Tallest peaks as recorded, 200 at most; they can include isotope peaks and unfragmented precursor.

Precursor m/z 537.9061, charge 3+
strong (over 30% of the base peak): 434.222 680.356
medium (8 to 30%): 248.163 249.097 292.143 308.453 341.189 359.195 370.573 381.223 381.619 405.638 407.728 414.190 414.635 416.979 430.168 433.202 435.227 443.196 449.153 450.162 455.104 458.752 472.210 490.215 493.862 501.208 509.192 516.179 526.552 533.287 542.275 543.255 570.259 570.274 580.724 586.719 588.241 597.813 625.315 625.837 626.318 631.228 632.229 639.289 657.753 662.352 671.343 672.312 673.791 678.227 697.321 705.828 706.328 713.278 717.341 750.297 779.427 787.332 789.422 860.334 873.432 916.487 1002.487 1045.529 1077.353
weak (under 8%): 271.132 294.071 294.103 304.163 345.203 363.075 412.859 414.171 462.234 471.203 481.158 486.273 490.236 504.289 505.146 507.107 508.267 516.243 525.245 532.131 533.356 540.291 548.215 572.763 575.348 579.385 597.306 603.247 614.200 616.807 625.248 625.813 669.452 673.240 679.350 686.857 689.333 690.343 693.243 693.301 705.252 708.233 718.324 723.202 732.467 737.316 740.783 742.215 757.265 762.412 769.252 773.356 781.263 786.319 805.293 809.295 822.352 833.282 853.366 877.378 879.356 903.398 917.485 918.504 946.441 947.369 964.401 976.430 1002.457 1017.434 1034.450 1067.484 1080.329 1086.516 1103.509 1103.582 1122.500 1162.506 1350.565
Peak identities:
- y2, 248.16
- int. FVG, 304.16
- y3-H2O, 359.20
- y4, 434.22
- y4 iso1, 435.23
- y8^2+, 458.75
- y5, 533.29
- y11-NH3^2+, 616.81
- y11^2+, 625.32
- y11^2+ iso1, 625.81
- y6-H2O, 662.35
- b12-H2O^2+, 673.79
- b6-H2O, 678.23
- y6, 680.36
- y7-NH3, 762.41
- y7, 779.43
- a7, 805.29
- b7, 833.28
- y8, 916.49
- y8 iso1, 917.49
- y9, 1045.53
Possible sequences:
- DSC[Carbamidomethyl]GFEHVFVGETK, 99%
PTMs: carbamidomethylation on C3 | Calculated monoisotopic mass: 1610.7035 Da | Precursor mass error: -4.4 ppm | Residues the ladder does not order: D1-C3, G4-F5, G11-E12, T13-K14

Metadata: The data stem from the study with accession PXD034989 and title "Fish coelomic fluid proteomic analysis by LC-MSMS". Enzyme: trypsin. What were the spectra measured on? timsTOF Pro.